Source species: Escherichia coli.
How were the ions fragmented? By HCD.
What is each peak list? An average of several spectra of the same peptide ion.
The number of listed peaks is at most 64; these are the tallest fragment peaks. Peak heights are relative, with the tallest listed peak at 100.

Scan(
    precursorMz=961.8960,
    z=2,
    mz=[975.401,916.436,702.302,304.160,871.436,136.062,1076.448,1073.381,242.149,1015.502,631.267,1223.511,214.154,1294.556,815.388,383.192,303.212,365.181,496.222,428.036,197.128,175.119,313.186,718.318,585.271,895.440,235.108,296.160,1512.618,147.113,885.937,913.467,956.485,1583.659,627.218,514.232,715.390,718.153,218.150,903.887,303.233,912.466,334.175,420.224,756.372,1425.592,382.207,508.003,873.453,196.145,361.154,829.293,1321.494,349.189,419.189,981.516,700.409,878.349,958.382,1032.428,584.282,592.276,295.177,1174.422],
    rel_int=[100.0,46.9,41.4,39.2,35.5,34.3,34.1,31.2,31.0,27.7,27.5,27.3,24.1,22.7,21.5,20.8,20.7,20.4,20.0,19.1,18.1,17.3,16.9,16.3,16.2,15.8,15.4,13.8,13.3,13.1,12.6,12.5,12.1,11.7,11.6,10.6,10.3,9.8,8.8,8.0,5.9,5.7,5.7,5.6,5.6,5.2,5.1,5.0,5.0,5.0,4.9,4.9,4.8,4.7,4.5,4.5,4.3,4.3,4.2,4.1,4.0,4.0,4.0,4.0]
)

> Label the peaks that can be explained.
147.113 = y1, 218.150 = y2, 349.189 = y3, 592.276 = y5, 1073.381 = y9, 1174.422 = y10, 1321.494 = y11, 242.149 = b2, 313.186 = b3, 718.318 = y7-98, 878.349 = y8-98, 975.401 = y9-98, 1076.448 = y10-98, 1223.511 = y11-98, 1294.556 = y12-98, 1425.592 = y13-98, 1512.618 = y14-98, 1583.659 = y15-98, 295.177 = b3-18, 296.160 = b3-17, 382.207 = b4-18, 383.192 = b4-17, 514.232 = b5-17, 584.282 = b6-18, 585.271 = b6-17, 214.154 = a2, 361.154 = internal-ASMA

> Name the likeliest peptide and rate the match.
QLASMAFTPC[Carbamidomethyl]GS[Phospho]QDMAK
How sure: 0.99

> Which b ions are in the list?
b2 and b3.

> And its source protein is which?
Recombination-associated protein RdgC (rdgC, P36767), residues 26 to 42.